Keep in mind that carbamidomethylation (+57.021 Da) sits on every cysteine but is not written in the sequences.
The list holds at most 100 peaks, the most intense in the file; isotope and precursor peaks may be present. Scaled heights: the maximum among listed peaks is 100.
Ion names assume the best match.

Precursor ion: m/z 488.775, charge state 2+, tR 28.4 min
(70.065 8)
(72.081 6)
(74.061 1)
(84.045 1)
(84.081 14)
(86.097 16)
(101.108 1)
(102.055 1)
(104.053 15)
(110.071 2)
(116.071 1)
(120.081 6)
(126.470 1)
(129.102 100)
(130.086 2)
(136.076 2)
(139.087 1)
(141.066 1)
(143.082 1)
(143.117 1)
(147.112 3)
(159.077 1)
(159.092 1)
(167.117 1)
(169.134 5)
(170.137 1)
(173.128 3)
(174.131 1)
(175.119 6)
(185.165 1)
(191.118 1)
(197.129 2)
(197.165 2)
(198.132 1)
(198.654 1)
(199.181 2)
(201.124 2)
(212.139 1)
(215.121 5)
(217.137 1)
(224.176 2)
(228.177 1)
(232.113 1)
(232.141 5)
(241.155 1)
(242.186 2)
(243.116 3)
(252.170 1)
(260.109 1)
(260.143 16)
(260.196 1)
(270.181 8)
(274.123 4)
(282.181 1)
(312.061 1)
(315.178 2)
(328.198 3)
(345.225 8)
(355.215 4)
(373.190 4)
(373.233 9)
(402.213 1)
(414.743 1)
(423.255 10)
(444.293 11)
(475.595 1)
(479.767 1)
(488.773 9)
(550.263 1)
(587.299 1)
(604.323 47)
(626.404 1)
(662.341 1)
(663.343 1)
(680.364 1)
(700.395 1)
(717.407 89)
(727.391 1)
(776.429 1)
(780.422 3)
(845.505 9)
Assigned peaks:
- y1, 175.119
- y2, 232.141
- y3, 345.225
- y4, 444.293
- y5, 604.323
- y6, 717.407
- y7, 845.505
- y7++, 423.255
- b2, 260.143
- y3-NH3, 328.198
- y5-NH3, 587.299
- y7-NH3++, 414.743
- b2-NH3, 243.116
- b3-H2O, 355.215
- precursor-H2O++, 479.767
- precursor++, 488.773
- int(KL), 242.186
- int(VLG), 270.181
- int(LC), 274.123
- int(LCV), 373.190
- imm V, 72.081
- imm K-NH3, 84.081
- imm L/I, 86.097
- imm K, 101.108
- imm M, 104.053
Peptide: MKLCVLGR (0.99)
Modified residues: only the fixed ones
Bonds covered: 7 of 7
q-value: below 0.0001
Protein: Uncharacterized protein (SMACR_12071, A0A8S8ZY69)
Neutral mass: 975.535 Da

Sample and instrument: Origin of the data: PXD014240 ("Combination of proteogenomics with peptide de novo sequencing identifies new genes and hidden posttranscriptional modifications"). Source organism: Sordaria macrospora. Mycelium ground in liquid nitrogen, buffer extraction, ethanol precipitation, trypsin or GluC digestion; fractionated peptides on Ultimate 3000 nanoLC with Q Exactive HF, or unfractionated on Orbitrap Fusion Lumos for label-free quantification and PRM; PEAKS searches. Conditions of this sample: strain: R19027 (wild type); genotype: wild type; genome: PRJNA391581; material: mycelium; time: 7 days; medium: BMM liquid medium; method: trypsin digestion, pH 8. The protease used was trypsin.